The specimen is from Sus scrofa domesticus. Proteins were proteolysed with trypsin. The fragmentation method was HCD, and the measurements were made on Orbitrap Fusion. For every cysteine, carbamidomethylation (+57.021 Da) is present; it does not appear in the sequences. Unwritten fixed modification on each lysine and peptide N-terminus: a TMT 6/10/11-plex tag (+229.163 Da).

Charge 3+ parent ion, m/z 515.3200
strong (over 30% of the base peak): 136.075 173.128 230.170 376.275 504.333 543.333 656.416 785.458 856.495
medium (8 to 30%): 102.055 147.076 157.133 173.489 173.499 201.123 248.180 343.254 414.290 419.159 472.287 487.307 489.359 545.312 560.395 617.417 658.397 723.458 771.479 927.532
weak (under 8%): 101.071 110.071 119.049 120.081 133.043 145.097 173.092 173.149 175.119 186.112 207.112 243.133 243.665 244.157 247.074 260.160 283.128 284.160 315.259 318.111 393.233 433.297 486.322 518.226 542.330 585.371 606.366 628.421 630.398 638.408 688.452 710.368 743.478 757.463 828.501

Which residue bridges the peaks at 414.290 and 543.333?
Gap: 129.043 | Match: glutamate (E) | Residue mass: 129.043

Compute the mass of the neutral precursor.
It comes to 1542.938 Da, via (m/z − 1.00728) × 3.

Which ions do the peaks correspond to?
y1 376.275, b5 785.458, b3 543.333, y2 504.333, b4 656.416, intact tag 230.170, b6 856.495, y2-NH3 487.307, y3 617.417, b7 927.532, b2 414.290, b1 343.254, imm. E 102.055, a5 757.463, y4 688.452, y2-NH3++ 244.157, a1 315.259, imm. Q 101.071, EL internal 243.133, y2-H2O 486.322, b4-H2O 638.408, a4 628.421, a6 828.501

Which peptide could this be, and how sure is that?
#1 LAELEAALQK [0.99]

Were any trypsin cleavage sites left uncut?
Count: 0.

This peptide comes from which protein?
IF rod domain-containing protein (LOC100621844, A0A8D0PSA7), residues 423 to 432; it is shared, with other genes numbering 35.

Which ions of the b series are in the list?
b1, b2, b3, b4, b5, b6 and b7.

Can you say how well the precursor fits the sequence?
The error is -0.3 ppm relative to the theoretical m/z of 515.3202.